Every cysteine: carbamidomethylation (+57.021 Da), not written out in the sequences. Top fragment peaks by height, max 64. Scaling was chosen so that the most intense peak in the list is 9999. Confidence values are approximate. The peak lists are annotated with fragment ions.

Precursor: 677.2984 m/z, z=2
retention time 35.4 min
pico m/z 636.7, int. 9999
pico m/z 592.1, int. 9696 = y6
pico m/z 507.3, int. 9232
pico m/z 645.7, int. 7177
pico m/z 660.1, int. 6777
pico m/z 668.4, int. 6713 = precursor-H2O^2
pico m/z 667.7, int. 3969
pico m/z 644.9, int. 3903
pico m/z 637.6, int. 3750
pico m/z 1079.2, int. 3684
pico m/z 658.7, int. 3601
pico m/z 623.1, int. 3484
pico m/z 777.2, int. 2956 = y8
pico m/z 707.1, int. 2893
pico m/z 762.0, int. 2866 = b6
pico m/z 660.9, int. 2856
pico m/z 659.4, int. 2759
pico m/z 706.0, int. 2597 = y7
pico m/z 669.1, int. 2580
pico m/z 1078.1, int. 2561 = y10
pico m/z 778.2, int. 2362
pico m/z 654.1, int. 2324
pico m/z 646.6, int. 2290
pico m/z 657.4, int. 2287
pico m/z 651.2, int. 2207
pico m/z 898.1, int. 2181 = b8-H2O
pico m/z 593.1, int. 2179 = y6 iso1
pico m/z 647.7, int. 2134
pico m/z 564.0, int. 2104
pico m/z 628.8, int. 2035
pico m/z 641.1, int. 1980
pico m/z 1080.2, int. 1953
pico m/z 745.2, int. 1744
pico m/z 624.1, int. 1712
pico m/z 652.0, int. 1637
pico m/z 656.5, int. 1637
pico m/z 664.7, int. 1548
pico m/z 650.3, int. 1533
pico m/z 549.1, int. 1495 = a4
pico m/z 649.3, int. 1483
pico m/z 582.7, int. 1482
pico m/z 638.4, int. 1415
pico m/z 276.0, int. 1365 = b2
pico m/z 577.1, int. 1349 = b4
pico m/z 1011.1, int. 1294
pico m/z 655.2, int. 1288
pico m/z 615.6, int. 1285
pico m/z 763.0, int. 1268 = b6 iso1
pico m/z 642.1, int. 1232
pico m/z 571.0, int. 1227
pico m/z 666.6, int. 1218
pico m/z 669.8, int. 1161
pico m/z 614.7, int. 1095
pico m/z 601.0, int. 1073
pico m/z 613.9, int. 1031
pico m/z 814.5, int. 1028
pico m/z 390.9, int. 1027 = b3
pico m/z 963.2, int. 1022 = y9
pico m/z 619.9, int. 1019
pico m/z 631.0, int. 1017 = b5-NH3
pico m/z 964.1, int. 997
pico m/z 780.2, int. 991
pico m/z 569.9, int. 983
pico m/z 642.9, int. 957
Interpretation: FQDWANPGSM[Oxidation]GK
Estimated confidence: 35%
Alternative assignments: FQDWANP[Oxidation]GSMGK, probability 10%; anything else, probability 55%
The fragments leave the site open.
Neutral mass: 1352.582 Da

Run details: Digested with trypsin. Note that fragmentation was by CID. Low-resolution MS/MS; allow 0.5 m/z on fragment masses.